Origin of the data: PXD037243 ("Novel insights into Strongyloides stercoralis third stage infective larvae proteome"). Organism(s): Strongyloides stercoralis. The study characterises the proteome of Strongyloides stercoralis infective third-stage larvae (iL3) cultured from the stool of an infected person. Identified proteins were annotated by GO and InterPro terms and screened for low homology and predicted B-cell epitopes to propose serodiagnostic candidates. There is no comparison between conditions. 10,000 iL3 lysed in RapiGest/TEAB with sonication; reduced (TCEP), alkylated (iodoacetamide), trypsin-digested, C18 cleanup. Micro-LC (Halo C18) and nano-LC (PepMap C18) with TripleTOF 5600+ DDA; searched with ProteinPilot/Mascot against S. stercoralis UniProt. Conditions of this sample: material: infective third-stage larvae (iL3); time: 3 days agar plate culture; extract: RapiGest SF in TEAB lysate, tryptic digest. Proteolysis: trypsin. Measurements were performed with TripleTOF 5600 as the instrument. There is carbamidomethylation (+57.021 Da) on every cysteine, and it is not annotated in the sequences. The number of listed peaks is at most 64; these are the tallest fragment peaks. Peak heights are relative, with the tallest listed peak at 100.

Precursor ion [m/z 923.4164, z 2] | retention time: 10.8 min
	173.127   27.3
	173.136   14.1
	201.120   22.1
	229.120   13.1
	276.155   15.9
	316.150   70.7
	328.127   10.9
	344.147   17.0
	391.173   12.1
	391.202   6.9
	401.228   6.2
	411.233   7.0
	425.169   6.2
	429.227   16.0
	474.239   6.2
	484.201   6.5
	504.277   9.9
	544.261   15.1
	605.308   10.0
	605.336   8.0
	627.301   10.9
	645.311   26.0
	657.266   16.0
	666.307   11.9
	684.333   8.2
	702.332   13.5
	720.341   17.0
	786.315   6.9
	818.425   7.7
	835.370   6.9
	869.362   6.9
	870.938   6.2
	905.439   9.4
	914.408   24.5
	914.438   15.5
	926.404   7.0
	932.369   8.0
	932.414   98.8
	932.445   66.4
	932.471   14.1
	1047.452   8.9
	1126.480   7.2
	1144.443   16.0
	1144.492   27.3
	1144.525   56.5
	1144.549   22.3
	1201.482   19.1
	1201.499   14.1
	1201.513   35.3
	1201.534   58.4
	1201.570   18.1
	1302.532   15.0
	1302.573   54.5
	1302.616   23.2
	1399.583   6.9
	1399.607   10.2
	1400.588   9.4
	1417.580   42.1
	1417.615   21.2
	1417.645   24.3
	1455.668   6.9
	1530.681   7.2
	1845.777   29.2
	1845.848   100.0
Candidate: TVDIDTGPDPDDTLDEK [secure]
Modified residues: none
Molecular formula: C76H120N18O35
Mass error: +1.0 ppm
Matched intensity: 47%
Source protein: Transthyretin-like family protein (A0A0K0DSX1)
Species: Strongyloides stercoralis
Fragment matches: y8 932.414; b3 316.150; y12 1302.573; y13 1417.580; y11 1201.513; a2 173.127; y10 1144.492; b6 645.311; b9 914.408; b2 201.120; int. DID 344.147; y6 720.341; b4 429.227; y2 276.155; b5 544.261; b7 702.332; int. DI 229.120; b6-H2O 627.301; y5 605.308; y13-NH3 1400.588; y9 1047.452; b7-H2O 684.333; y14 1530.681; b11 1126.480; y7 835.370; y13-H2O 1399.583; b14 1455.668; int. PDPD 425.169